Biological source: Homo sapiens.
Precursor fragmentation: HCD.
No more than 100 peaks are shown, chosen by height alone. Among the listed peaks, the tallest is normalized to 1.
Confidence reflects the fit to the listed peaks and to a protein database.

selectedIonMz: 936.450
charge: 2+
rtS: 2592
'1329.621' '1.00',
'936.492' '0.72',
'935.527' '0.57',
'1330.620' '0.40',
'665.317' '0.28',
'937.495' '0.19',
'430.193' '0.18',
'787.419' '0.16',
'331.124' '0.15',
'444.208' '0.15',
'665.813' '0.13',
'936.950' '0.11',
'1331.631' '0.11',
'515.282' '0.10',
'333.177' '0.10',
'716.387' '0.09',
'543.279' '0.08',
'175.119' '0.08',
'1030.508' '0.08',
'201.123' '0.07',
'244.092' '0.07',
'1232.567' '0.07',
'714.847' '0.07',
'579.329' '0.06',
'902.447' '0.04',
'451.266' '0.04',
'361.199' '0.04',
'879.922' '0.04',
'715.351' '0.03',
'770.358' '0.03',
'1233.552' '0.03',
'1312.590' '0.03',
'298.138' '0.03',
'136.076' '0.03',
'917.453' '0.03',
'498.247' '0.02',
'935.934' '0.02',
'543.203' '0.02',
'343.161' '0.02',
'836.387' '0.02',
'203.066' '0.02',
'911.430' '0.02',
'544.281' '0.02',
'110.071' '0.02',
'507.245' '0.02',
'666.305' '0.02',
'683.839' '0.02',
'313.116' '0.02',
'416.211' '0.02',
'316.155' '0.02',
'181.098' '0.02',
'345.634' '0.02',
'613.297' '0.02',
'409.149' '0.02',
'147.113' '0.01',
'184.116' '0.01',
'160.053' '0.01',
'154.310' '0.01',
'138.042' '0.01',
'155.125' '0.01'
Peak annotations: immonium H (110.071), immonium Y (136.076), y1 (175.119), b2 (201.123), int. SD (203.066), int. DQ (244.092), b3-H2O (298.138), int. SDQ-H2O (313.116), b3 (316.155), int. SDQ (331.124), int. DQV (343.161), int. SDQV (430.193), b4 (444.208), y3 (451.266), y8-NH3++ (507.245), a5 (515.282), int. PSDQD (543.203), b5 (543.279), b5 iso1 (544.281), y4 (579.329), y11++ (665.317), y11++ iso1 (665.813), y12++ (714.847), y12++ iso1 (715.351), y5 (716.387), y13-NH3++ (770.358), y6 (787.419), y14++ (836.387), y7 (902.447), y8 (1030.508), y10 (1232.567), y11-NH3 (1312.590), y11 (1329.621), y11 iso1 (1330.620), y11 iso2 (1331.631)
Rank 1: ISDQVPSDQDAHQYLR
Match probability: 99%
Bonds covered: 12 of 15
Species: Homo sapiens
Measured neutral mass: 1870.885 Da